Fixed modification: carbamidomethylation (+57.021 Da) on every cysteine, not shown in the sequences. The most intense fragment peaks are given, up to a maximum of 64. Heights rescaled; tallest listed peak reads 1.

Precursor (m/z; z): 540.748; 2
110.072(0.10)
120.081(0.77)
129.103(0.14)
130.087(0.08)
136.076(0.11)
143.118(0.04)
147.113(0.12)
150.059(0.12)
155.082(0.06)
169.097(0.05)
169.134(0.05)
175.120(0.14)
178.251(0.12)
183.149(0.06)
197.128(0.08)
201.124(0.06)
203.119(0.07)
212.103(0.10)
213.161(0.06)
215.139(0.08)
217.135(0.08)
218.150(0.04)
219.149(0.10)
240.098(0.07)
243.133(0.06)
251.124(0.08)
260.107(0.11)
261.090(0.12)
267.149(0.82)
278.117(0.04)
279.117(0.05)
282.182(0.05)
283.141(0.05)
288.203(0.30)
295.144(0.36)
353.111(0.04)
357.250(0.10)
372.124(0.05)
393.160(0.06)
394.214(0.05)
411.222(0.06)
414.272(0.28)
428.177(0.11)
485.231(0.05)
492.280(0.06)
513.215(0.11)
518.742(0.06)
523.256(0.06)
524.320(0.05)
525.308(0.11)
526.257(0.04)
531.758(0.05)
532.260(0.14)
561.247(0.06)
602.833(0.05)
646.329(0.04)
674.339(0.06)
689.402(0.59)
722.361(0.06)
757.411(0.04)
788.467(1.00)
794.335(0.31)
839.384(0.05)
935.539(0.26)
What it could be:
* FMNPALEQM | 0.90
Cleavages seen: 6 of 8
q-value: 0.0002
Order not shown by the fragments: F1-M2, P4-A5
Ions assigned: imm. F at 120.081, y2-NH3 at 261.090, y1 at 150.059, y2-H2O at 260.107, a2 at 251.124, b3 at 393.160, b5 at 561.247, b6 at 674.339, b2 at 279.117, y2 at 278.117

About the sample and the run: Sample species: Moorella thermoacetica ATCC 39073. Enzyme: trypsin. Instrument: Orbitrap Fusion Lumos (fragmentation by HCD).